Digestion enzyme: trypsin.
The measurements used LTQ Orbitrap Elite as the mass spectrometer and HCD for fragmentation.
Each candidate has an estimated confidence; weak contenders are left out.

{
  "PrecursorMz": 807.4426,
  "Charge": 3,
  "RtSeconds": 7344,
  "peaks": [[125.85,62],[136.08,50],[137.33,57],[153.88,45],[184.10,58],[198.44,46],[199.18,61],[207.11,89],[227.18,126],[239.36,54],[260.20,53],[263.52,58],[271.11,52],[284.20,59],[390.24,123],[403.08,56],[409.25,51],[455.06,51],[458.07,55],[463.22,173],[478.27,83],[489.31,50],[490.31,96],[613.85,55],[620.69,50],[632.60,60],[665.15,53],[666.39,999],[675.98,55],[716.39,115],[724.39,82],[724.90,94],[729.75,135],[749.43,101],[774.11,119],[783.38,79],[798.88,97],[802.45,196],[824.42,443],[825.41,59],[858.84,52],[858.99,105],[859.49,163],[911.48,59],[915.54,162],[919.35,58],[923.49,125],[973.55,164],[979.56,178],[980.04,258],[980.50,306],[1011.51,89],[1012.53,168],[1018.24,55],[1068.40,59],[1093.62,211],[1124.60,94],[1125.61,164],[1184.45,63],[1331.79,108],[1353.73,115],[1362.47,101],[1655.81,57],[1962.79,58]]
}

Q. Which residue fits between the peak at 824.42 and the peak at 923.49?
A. The gap equals 99.07 and corresponds to valine (V), which has a residue mass of 99.07.

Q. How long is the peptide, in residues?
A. Length: 22 residues.

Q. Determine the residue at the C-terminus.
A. K, that is, lysine.

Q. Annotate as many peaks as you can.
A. 260.20 y2; 824.42 y8; 923.49 y9; 980.50 y10; 724.39 y15++; 802.45 y16++; 858.99 y17++; 915.54 y18++; 979.56 y19++; 1093.62 y20++; 463.22 b3; 973.55 b7; 613.85 b10++; 749.43 b13++; 478.27 b7-H2O++; 207.11 a2; 136.08 imm. Y; 859.49 y17++ M+1

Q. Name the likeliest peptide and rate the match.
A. AYK[Succinyl]QLLRPGVTLGVGSSFDALK
Conf.: probable

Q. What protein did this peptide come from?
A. Non-selective voltage-gated ion channel 1 (POR1, P04840), residues 246 to 267.

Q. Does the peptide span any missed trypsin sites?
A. No site was missed.

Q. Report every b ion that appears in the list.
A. b3, b7, b10 and b13.